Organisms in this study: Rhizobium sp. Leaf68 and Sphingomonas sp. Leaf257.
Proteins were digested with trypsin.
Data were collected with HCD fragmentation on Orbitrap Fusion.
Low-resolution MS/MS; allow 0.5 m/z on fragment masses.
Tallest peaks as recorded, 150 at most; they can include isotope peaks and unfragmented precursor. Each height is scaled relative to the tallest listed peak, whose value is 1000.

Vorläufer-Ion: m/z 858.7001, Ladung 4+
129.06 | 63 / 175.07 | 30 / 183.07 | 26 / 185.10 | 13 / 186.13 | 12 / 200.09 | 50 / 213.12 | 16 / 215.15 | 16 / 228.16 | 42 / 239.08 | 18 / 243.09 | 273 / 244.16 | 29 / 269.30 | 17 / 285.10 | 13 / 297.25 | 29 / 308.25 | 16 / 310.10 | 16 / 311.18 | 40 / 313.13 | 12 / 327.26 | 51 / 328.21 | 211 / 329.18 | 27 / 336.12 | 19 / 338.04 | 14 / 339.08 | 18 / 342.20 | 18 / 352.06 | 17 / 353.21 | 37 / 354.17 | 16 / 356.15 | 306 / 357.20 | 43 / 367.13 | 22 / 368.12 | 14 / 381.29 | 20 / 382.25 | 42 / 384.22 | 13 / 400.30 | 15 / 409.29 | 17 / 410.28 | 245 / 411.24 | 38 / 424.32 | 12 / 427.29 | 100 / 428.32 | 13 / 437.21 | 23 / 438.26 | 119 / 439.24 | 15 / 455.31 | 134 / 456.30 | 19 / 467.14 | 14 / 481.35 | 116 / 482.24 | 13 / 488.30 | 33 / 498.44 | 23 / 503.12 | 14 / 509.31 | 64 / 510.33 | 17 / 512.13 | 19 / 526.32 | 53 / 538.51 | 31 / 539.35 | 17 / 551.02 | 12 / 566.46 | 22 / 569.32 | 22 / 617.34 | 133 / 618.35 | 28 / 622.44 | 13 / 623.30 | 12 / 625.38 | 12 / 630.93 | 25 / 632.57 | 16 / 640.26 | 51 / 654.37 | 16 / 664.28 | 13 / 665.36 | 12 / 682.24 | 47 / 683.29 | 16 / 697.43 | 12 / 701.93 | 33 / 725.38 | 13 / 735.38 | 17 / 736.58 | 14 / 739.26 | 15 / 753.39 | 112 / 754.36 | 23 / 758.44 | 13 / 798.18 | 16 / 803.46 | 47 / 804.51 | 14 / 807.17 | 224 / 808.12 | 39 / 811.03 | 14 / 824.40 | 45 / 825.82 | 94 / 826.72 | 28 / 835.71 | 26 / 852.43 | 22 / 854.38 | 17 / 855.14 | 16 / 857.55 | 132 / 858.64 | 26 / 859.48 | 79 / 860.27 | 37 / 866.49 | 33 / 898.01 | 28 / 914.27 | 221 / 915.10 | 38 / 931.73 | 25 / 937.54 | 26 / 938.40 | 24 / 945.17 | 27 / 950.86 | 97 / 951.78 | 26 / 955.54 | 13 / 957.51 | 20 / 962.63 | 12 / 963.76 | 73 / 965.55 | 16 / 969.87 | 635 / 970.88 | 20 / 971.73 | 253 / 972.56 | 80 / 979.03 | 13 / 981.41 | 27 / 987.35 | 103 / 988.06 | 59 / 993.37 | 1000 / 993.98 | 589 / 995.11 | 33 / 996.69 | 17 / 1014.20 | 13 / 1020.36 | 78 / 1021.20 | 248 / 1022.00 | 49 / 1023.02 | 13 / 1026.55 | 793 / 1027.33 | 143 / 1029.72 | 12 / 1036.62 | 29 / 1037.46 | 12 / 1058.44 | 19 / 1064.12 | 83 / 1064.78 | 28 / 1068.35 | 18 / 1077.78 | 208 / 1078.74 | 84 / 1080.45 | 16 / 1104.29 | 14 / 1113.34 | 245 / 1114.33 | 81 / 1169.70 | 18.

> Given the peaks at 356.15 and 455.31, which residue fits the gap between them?
Peak-to-peak difference 99.16; matches valine (V), residue mass 99.07.

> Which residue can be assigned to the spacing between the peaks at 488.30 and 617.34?
The peaks are 129.04 apart, matching glutamate (E) with residue mass 129.04.

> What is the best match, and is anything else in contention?
1. GANLVAGGTDTHLALVDLTPLGITGRDADEALER - 0.99

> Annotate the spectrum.
| m/z | ion |
|---|---|
| 129.06 | b_2 |
| 175.07 | y_1 |
| 243.09 | b_3 |
| 328.21 | a_4 |
| 356.15 | b_4 |
| 357.20 | b_4 isotope |
| 427.29 | a_5 |
| 437.21 | b_5-H2O |
| 438.26 | b_5-NH3 |
| 439.24 | b_5-NH3 isotope |
| 455.31 | b_5 |
| 456.30 | b_5 isotope |
| 488.30 | y_4 |
| 509.31 | b_6-NH3 |
| 510.33 | b_6-NH3 isotope |
| 526.32 | b_6 |
| 617.34 | y_5 |
| 618.35 | y_5 isotope |
| 640.26 | b_8 |
| 807.17 | y_15++ |
| 825.82 | y_23+++ |
| 914.27 | y_17++ |
| 950.86 | y_27+++ or b_20-NH3++ |
| 957.51 | b_11 |
| 969.87 | y_28+++ |
| 971.73 | y_18++ |
| 993.37 | y_29+++ |
| 1021.20 | y_19++ |
| 1026.55 | y_30+++ |
| 1064.12 | y_31+++ |
| 1077.78 | y_20++ |
| 1113.34 | y_21++ |

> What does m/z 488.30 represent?
m/z 488.30 represents y_4, namely the last 4 residues (ALER), charge 1+.

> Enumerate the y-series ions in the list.
y1, y4, y5, y15, y17, y18, y19, y20, y21, y23, y28, y29, y30 and y31.